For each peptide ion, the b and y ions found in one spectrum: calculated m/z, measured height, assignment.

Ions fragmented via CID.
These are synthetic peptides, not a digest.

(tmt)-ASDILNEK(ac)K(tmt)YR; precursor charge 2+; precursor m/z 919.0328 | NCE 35
#1 301.21|7 b1
#2 338.18|2 y2
#3 388.24|9 b2
#4 503.27|100 b3
#5 554.82|2 y6(2+)
#6 611.36|4 y7(2+)
#7 616.35|23 b4
#8 667.90|85 y8(2+)
#9 695.44|9 y3
#10 725.42|7 y9(2+)
#11 729.43|19 b5
#12 750.45|13 b9(2+)
#13 768.93|10 y10(2+)
#14 831.98|20 b10(2+)
#15 843.48|16 b6
#16 865.55|45 y4
#17 972.52|24 b7
#18 994.59|12 y5
#19 1108.63|28 y6
#20 1142.63|7 b8
#21 1221.72|28 y7
#22 1334.80|79 y8
#23 1449.83|8 y9
#24 1499.88|7 b9
#25 1536.86|15 y10
#26 1662.95|14 b10

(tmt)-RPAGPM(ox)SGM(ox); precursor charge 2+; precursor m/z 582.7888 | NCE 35
#1 386.27|100 b1
#2 428.24|33 b6(2+)
#3 471.76|33 b7(2+)
#4 483.32|17 b2
#5 500.27|83 b8(2+)
#6 554.19|50 y5
#7 611.22|33 y6
#8 779.31|83 y8
#9 999.52|17 b8

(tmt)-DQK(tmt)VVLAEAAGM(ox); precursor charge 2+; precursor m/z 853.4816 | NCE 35
#1 345.20|8 b1
#2 365.15|2 y4
#3 565.23|2 y6
#4 571.37|17 b6(2+)
#5 606.89|20 b7(2+)
#6 671.41|60 b8(2+)
#7 678.31|2 y7
#8 706.93|100 b9(2+)
#9 742.45|89 b10(2+)
#10 770.96|58 b11(2+)
#11 777.38|1 y8
#12 830.51|3 b3
#13 929.58|5 b4
#14 1028.65|10 b5
#15 1141.73|10 b6
#16 1212.77|7 b7
#17 1341.81|6 b8
#18 1361.77|3 y11
#19 1412.85|3 b9
#20 1483.89|1 b10

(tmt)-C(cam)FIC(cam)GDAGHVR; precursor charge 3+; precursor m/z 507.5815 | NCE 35
#1 175.12|21 y1
#2 206.13|5 y3(2+)
#3 234.64|10 y4(2+)
#4 270.16|25 y5(2+)
#5 274.19|10 y2
#6 327.67|7 y6(2+)
#7 356.18|14 y7(2+)
#8 390.20|21 b1
#9 411.25|15 y3
#10 436.20|55 y8(2+)
#11 468.27|50 y4
#12 492.74|54 y9(2+)
#13 537.27|64 b2
#14 539.30|39 y5
#15 566.27|4 y10(2+)
#16 624.28|41 b9(2+)
#17 650.35|100 b3
#18 654.33|19 y6
#19 673.81|35 b10(2+)
#20 711.35|65 y7
#21 810.38|11 b4
#22 867.41|3 b5
#23 871.38|35 y8
#24 982.43|13 b6
#25 984.47|3 y9
#26 1053.47|2 b7
#27 1110.49|2 b8
#28 1131.54|2 y10

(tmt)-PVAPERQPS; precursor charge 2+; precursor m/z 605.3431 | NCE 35
#1 203.10|12 y2
#2 308.66|1 y5(2+)
#3 327.22|3 b1
#4 331.16|2 y3
#5 357.18|3 y6(2+)
#6 392.70|3 y7(2+)
#7 426.29|28 b2
#8 440.27|56 b6(2+)
#9 442.24|6 y8(2+)
#10 487.26|22 y4
#11 497.33|58 b3
#12 504.30|61 b7(2+)
#13 552.82|100 b8(2+)
#14 594.38|8 b4
#15 616.30|2 y5
#16 713.36|34 y6
#17 723.42|28 b5
#18 784.39|27 y7
#19 879.52|16 b6
#20 883.46|8 y8
#21 1007.58|10 b7

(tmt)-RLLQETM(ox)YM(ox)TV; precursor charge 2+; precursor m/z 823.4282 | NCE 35
#1 386.27|9 b1
#2 499.36|9 b2
#3 529.23|5 y4
#4 559.32|14 b7(2+)
#5 612.44|18 b3
#6 640.85|32 b8(2+)
#7 714.36|86 b9(2+)
#8 740.50|18 b4
#9 764.89|100 b10(2+)
#10 777.32|9 y6
#11 869.54|36 b5
#12 970.59|14 b6
#13 1117.62|14 b7
#14 1280.69|9 b8
#15 1427.72|5 b9

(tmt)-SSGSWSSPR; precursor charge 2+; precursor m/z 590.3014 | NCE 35
#1 175.12|14 y1
#2 223.62|10 y4(2+)
#3 272.17|24 y2
#4 316.66|2 y5(2+)
#5 317.20|20 b1
#6 359.20|12 y3
#7 360.18|3 y6(2+)
#8 388.69|2 y7(2+)
#9 404.23|13 b2
#10 432.20|4 y8(2+)
#11 446.24|12 y4
#12 461.26|18 b3
#13 548.29|54 b4
#14 632.32|16 y5
#15 719.35|11 y6
#16 734.37|45 b5
#17 776.37|29 y7
#18 821.40|61 b6
#19 863.40|49 y8
#20 908.43|100 b7
#21 1005.48|22 b8

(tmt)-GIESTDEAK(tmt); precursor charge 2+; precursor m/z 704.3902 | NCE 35
#1 287.19|13 b1
#2 346.19|1 y4(2+)
#3 376.28|24 y1
#4 400.28|19 b2
#5 440.23|2 y6(2+)
#6 447.31|51 y2
#7 504.76|4 y7(2+)
#8 529.32|45 b3
#9 561.30|2 y8(2+)
#10 576.36|99 y3
#11 616.35|18 b4
#12 691.38|17 y4
#13 717.40|4 b5
#14 792.43|7 y5
#15 832.42|100 b6
#16 879.46|42 y6
#17 961.47|34 b7
#18 1008.50|26 y7
#19 1032.50|17 b8
#20 1121.59|12 y8

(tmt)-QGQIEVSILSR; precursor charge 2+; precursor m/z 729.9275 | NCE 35
#1 262.15|3 y2
#2 358.23|38 b1
#3 375.24|6 y3
#4 415.25|12 b2
#5 458.78|1 y8(2+)
#6 488.32|8 y4
#7 543.31|44 b3
#8 575.35|20 y5
#9 656.39|43 b4
#10 674.42|73 y6
#11 785.44|93 b5
#12 803.46|34 y7
#13 884.50|37 b6
#14 916.55|36 y8
#15 971.54|32 b7
#16 1044.60|11 y9
#17 1084.62|27 b8
#18 1101.63|100 y10
#19 1197.70|26 b9
#20 1284.74|27 b10

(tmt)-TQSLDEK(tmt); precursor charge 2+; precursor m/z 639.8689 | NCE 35
#1 331.22|12 b1
#2 376.28|29 y1
#3 459.28|13 b2
#4 474.76|2 y6(2+)
#5 505.32|100 y2
#6 546.31|9 b3
#7 620.35|14 y3
#8 659.39|9 b4
#9 733.43|7 y4
#10 774.42|91 b5
#11 820.46|16 y5
#12 903.46|17 b6
#13 948.52|10 y6

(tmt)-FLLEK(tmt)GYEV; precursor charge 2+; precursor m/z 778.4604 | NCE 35
#1 377.24|15 b1
#2 490.32|16 b2
#3 545.36|21 b5(2+)
#4 573.87|22 b6(2+)
#5 603.41|11 b3
#6 655.40|44 b7(2+)
#7 719.92|100 b8(2+)
#8 732.45|21 b4
#9 824.47|18 y5
#10 953.51|13 y6
#11 1066.60|18 y7
#12 1179.68|16 y8